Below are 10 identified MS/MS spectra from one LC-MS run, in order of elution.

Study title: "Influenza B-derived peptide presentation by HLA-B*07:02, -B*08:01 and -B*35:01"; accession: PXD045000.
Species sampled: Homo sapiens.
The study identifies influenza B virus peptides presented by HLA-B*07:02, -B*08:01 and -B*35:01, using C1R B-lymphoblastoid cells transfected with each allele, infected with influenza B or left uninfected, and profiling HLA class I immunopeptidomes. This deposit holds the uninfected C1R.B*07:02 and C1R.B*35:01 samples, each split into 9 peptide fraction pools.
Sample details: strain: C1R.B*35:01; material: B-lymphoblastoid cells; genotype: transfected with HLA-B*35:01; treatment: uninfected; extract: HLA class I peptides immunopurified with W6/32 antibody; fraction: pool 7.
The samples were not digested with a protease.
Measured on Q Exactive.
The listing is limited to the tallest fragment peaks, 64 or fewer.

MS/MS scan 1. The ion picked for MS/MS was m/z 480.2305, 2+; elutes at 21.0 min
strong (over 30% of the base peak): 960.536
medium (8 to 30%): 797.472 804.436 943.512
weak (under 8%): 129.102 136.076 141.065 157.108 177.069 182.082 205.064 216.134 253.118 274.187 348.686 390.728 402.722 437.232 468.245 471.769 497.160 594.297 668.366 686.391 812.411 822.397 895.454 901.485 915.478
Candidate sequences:
1) M(ox)GSTVSKAY, probability 90%
What each peak is:
y1 +Y	182.082
y2 +A	253.118
y4 +SK	468.245
y6 +TV	668.366
y8 +GS	812.411
b2 +M(ox)G	205.064
b2-CH4SO	141.065
a2	177.069
immonium Y	136.076

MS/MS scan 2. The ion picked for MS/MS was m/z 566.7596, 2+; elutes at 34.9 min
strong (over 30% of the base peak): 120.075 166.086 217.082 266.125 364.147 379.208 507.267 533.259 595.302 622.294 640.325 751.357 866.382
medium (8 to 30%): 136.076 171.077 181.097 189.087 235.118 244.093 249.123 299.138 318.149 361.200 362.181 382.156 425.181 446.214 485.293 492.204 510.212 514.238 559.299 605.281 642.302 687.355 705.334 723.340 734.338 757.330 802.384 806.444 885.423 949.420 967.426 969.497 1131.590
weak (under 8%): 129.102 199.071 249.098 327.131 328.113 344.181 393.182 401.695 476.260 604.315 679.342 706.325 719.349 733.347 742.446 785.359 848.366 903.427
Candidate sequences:
1) M(ox)PHQLQDTF, probability 98%
What each peak is:
y1 +F	166.086
b3 +M(ox)PH	382.156
b4 +Q	510.212
b6 +LQ	751.357
b7 +D	866.382
b8 +T	967.426
y2-H2O	249.123
b2-CH4SO	181.097
b3-H2O	364.147
b4-CH4SO	446.214
b4-H2O	492.204
b5-CH4SO	559.299
b5-H2O	605.281
b6-CH4SO	687.355
b6-H2O	733.347
b6-NH3	734.338
b7-CH4SO	802.384
b7-H2O	848.366
b7-NH3^2	425.181
b8-CH4SO	903.427
b8-H2O	949.420
int(HQL)	379.208
int(PHQL)	476.260
int(HQLQ)	507.267
int(PHQLQD)	719.349

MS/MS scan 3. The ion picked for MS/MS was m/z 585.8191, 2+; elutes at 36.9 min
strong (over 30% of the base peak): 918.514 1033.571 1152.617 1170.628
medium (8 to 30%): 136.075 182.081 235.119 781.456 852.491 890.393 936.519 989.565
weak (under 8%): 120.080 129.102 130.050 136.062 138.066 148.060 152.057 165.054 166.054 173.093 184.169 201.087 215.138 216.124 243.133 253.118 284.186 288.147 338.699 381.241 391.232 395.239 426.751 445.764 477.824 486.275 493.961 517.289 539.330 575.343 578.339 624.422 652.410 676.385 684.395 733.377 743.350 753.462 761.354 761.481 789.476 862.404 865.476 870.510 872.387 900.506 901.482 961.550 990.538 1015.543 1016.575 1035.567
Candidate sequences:
1) HPARLTIEAY, probability 99%
What each peak is:
y1 +Y	182.081
y2 +A	253.118
y7	865.476
y8 +A	936.519
y9 +P	1033.571
y9^2	517.289
b2 +HP	235.119
b5 +ARL	575.343
b6 +T	676.385
b6^2	338.699
b7 +I	789.476
b7^2	395.239
b8 +E	918.514
b9 +A	989.565
y9-H2O	1015.543
b3-H2O	288.147
b8-H2O	900.506
b8-NH3	901.482
b9-H2O^2	486.275
a7	761.481
p	1170.628
int(EA-CO)	173.093
int(EA)	201.087
int(LT)	215.138
int(IE)	243.133
int(PARLT)	539.330
int(PARLTI)	652.410
immonium Y	136.075

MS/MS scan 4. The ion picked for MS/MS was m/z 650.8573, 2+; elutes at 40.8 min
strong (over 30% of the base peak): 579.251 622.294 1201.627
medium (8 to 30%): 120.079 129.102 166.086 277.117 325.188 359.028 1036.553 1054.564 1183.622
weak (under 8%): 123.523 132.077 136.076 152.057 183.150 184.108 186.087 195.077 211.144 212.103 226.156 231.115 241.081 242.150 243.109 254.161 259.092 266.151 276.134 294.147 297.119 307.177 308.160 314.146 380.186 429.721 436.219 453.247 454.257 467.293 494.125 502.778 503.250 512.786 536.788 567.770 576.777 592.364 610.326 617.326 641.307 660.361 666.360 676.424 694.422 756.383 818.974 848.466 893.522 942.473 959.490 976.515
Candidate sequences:
1) NPIQKIQANQF, probability 99%
What each peak is:
y1 +F	166.086
y2 +Q	294.147
y7	848.466
y8 +Q	976.515
b2 +NP	212.103
b3 +I	325.188
b4 +Q	453.247
b6 +KI	694.422
b8 +QA	893.522
y2-H2O	276.134
y2-NH3	277.117
y8-NH3	959.490
y9-NH3^2	536.788
b2-NH3	195.077
b3-H2O	307.177
b3-NH3	308.160
b4-NH3	436.219
a2	184.108
int(QAN)	314.146
immonium F	120.079

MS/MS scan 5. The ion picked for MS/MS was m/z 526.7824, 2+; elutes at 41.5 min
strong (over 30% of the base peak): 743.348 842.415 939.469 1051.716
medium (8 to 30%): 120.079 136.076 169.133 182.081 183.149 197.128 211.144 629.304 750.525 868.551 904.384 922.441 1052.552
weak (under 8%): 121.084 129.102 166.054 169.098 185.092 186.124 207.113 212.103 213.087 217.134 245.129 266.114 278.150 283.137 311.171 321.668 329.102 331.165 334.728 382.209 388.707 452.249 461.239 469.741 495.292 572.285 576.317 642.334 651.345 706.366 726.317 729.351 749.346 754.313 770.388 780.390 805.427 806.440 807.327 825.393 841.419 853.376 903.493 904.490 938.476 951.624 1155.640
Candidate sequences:
1) LPVNGFRSY, probability 99%
What each peak is:
y1 +Y	182.081
y4 +FRS	572.285
y5 +G	629.304
y6 +N	743.348
y7 +V	842.415
y8 +P	939.469
b2 +LP	211.144
y6-NH3	726.317
y7-NH3	825.393
y8-NH3	922.441
a2	183.149
p	1052.552
int(PV-CO)	169.133
int(PV)	197.128
int(PVN)	311.171
immonium F	120.079
immonium Y	136.076
immonium F isotope	121.084

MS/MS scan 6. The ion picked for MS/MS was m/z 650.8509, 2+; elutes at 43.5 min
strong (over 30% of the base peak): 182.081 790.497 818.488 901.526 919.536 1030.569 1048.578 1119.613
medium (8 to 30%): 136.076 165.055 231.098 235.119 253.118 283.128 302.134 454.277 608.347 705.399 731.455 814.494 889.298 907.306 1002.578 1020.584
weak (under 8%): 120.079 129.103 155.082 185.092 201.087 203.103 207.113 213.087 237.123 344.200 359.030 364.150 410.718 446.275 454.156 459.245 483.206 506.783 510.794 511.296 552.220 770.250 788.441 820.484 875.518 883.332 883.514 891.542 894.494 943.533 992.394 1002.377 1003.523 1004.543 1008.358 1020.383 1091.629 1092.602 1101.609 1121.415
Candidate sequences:
1) SPIRGPPITEAY, probability 99%
What each peak is:
y1 +Y	182.081
y2 +A	253.118
y4 +TE	483.206
y9	1003.523
b2 +SP	185.092
b4 +IR	454.277
b5 +G	511.296
b6 +P	608.347
b7 +P	705.399
b8 +I	818.488
b9 +T	919.536
b10 +E	1048.578
b11 +A	1119.613
y3-H2O	364.150
b7-H2O^2	344.200
b9-H2O	901.526
b10-H2O	1030.569
b11-H2O	1101.609
a8	790.497
a9	891.542
a10	1020.584
int(GP)	155.082
int(EA)	201.087
int(TE-CO)	203.103
int(TE-H2O)	213.087
int(TE)	231.098
int(TEA)	302.134
immonium Y	136.076

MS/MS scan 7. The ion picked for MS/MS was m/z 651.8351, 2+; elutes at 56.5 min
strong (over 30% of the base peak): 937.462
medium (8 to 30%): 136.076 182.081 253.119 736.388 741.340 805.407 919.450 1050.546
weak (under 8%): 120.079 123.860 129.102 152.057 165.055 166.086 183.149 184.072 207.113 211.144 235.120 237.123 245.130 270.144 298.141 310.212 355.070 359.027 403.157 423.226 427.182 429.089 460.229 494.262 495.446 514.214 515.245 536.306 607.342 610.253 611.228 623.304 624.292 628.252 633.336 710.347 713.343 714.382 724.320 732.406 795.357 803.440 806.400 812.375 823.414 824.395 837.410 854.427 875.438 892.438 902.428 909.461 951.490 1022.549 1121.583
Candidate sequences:
1) IPVPEAESNIAY, probability 99%
What each peak is:
y1 +Y	182.081
y2 +A	253.119
b2 +IP	211.144
b3 +V	310.212
b5 +PE	536.306
b6 +A	607.342
b7 +E	736.388
b8 +S	823.414
b9 +N	937.462
b10 +I	1050.546
b11 +A	1121.583
b8-H2O	805.407
b9-H2O	919.450
a2	183.149
a9	909.461
a10	1022.549
int(PEA)	298.141
int(PVPE)	423.226
int(PEAE)	427.182
int(PVPEA)	494.262
int(PEAES)	514.214
int(PVPEAE)	623.304
immonium Y	136.076

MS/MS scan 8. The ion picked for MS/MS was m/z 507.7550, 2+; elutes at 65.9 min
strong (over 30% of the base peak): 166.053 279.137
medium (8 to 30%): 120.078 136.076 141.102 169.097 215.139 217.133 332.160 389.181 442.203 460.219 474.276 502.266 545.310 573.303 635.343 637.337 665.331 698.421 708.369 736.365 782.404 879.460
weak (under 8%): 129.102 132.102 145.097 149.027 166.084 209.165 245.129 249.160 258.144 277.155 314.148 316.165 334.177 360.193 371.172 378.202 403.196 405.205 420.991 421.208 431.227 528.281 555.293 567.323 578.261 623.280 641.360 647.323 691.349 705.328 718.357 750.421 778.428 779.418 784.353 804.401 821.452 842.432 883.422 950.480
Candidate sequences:
1) APFSGIYLM(ox), probability 99%
What each peak is:
y1 +M(ox)	166.053
y2 +L	279.137
y3 +Y	442.203
b2 +AP	169.097
b3 +F	316.165
b4 +S	403.196
b5 +G	460.219
b6 +I	573.303
b7 +Y	736.365
y2-CH4SO	215.139
y3-CH4SO	378.202
y6-CH4SO	635.343
y7-CH4SO	782.404
y8-CH4SO	879.460
b7-H2O	718.357
a2	141.102
a6	545.310
a7	708.369
int(PF-CO)	217.133
int(PF)	245.129
int(IY-CO)	249.160
int(SGI)	258.144
int(IY)	277.155
int(PFS-H2O)	314.148
int(PFS)	332.160
int(GIY)	334.177
int(PFSG)	389.181
int(SGIY)	421.208
int(PFSGI)	502.266
int(PFSGIY)	665.331
immonium Y	136.076

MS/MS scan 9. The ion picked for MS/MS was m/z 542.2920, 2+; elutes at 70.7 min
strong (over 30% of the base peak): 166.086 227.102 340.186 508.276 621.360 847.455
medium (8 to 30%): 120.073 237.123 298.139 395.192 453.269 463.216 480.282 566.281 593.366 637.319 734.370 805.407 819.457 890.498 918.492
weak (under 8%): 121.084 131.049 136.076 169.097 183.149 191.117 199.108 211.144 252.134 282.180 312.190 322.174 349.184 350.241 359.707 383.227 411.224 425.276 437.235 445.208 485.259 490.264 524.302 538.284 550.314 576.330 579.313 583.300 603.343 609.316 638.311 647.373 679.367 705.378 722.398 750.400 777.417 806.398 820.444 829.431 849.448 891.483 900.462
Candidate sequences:
1) LPAPELPEAF, probability 99%
What each peak is:
y1 +F	166.086
y2 +A	237.123
y4 +PE	463.216
b2 +LP	211.144
b3 +A	282.180
b5 +PE	508.276
b6 +L	621.360
b8 +PE	847.455
b9 +A	918.492
y4-H2O	445.208
b5-H2O	490.264
b6-H2O	603.343
a2	183.149
a5	480.282
a6	593.366
a8	819.457
a9	890.498
int(PA)	169.097
int(PE-CO)	199.108
int(PE)	227.102
int(APE)	298.139
int(PEL-H2O)	322.174
int(PEL)	340.186
int(PAPE)	395.192
int(APEL)	411.224
int(PELPE)	566.281
int(PELPEA)	637.319

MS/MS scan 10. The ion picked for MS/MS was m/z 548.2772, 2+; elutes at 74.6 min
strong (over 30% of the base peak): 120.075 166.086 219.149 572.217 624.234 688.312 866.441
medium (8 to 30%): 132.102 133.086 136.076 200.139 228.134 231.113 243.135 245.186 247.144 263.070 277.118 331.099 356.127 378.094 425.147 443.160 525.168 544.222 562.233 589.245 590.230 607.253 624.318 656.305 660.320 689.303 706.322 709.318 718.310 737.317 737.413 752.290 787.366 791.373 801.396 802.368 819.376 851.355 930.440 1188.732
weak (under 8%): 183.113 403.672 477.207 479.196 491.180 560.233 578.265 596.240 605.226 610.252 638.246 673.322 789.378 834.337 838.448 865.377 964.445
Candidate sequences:
1) VFDDM(ox)INLL, probability 95%
What each peak is:
y1 +L	132.102
y2 +L	245.186
b2 +VF	247.144
b5 +DDM(ox)	624.234
b6 +I	737.317
b7 +N	851.355
b8 +L	964.445
b5-CH4SO	560.233
b6-CH4SO	673.322
b7-CH4SO	787.366
b7-NH3	834.337
a2	219.149
a5	596.240
a6	709.318